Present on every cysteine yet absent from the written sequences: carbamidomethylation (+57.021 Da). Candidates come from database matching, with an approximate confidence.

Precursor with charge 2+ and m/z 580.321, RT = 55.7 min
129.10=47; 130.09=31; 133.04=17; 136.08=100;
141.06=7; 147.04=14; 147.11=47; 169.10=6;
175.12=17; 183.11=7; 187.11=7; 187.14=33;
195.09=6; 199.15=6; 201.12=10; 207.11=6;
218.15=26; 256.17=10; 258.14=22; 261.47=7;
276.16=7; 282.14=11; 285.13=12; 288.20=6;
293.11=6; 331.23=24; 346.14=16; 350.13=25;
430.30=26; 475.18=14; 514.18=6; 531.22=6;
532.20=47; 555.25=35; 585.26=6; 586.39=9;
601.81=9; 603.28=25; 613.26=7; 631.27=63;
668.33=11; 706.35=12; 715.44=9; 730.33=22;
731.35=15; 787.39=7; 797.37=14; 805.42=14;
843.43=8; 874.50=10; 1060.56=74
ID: VQ[-17.0265]AYEGVVIAK, probability 70%
Measured neutral mass: 1158.627 Da
Peak annotations: 147.11 y1, 218.15 y2, 331.23 y3, 430.30 y4, 586.39 y6, 715.44 y7, 1060.56 y10, 282.14 b3, 631.27 b6, 730.33 b7, 129.10 y1-H2O, 130.09 y1-NH3, 201.12 y2-NH3, 613.26 b6-H2O, 183.11 a2, 603.28 a6, 256.17 GVV internal, 293.11 YE internal, 346.14 Q[-17.0265]AY internal, 350.13 YEG internal, 475.18 Q[-17.0265]AYE internal, 136.08 imm Y

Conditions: In terms of species, the sample is from Cupriavidus metallidurans CH34. Recorded for this sample: medium: Tris-buffered mineral salt medium with sodium gluconate. Digest: trypsin. MS2 spectra: HCD, acquired on Orbitrap Exploris 480.